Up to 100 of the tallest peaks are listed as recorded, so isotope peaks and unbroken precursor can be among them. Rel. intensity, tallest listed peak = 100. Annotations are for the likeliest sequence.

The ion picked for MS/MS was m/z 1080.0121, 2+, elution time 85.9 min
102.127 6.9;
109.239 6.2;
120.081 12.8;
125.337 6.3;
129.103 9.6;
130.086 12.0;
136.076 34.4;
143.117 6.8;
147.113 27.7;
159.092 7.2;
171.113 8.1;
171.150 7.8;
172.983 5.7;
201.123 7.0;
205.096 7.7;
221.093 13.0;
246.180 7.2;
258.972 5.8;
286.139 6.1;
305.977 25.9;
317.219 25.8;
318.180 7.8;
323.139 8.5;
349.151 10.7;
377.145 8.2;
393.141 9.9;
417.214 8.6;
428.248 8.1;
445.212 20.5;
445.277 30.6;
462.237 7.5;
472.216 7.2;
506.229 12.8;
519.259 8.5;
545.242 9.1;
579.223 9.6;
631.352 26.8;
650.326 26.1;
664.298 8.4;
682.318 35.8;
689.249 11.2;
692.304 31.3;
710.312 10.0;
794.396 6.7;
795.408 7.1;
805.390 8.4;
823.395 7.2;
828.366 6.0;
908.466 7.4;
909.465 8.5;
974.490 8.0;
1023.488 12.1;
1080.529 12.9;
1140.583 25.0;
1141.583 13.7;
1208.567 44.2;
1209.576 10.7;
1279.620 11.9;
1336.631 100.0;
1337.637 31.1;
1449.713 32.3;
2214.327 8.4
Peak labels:
147.113,y1
246.180,y2
317.219,y3
445.277,y4
631.352,y5
908.466,y7
1023.488,y8
1208.567,y10
1279.620,y11
1336.631,y12
1449.713,y13
221.093,b2
506.229,b5
710.312,b7
823.395,b8
129.103,y1-H2O
130.086,y1-NH3
428.248,y4-NH3
545.242,b6-H2O
692.304,b7-H2O
805.390,b8-H2O
682.318,a7
795.408,a8
143.117,internal GI-CO
171.113,internal GI
205.096,internal GF
286.139,internal IGD
318.180,internal GFI
377.145,internal GDGF
393.141,internal DNY
579.223,internal DNYW
120.081,imm F
136.076,imm Y
159.092,imm W
909.465,y7+i
1209.576,y10+i
1337.637,y12+i
Leading candidate: YGIGDGFIGAGQDNYWQAVK (99%)
Modified residues: none | Mass error: -1.1 ppm | Explained intensity: 71% | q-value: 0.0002 | Neutral mass: 2158.010 Da

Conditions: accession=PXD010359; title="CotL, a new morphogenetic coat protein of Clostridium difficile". Biological source: Clostridioides difficile 630. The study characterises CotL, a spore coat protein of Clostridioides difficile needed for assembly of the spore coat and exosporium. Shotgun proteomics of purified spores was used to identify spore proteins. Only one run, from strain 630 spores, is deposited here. enzyme=trypsin. Which instrument and fragmentation? Q Exactive HF and HCD.